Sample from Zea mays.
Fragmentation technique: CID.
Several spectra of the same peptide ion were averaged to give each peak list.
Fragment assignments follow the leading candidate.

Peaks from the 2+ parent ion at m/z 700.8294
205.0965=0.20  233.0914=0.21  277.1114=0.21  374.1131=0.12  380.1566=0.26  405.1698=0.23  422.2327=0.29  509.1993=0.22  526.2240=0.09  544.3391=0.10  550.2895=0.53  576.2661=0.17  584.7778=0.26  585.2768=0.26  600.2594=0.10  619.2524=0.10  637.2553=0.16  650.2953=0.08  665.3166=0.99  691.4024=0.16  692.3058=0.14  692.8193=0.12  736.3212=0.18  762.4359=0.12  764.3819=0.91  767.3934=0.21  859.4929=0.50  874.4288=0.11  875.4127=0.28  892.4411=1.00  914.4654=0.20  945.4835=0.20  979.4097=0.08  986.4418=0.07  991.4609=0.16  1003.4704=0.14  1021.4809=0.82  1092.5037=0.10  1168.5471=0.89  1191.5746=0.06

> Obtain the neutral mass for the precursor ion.
Mass (neutral) 1399.644 Da, computed as (m/z − 1.00728) × 2.

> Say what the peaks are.
y3 (422.23) | y5 (550.29) | y6 (665.32) | y7 (764.38) | y8 (892.44) | y9 (1021.48) | y10 (1168.55) | y10++ (584.78) | y11++ (650.30) | b2 (233.09) | b3 (380.16) | b4 (509.20) | b5 (637.26) | b6 (736.32) | b9 (979.41) | y8-H2O (874.43) | y8-NH3 (875.41) | y9-H2O (1003.47) | y10-NH3++ (576.27) | a2 (205.10) | parent-NH3++ (692.31) | internal FE (277.11) | internal FEQ (405.17) | y10++ isotope (585.28) | parent-NH3++ isotope (692.82)

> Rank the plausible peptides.
TMFEQVDGAFQK
Match probability: 99%
Competing matches: none in contention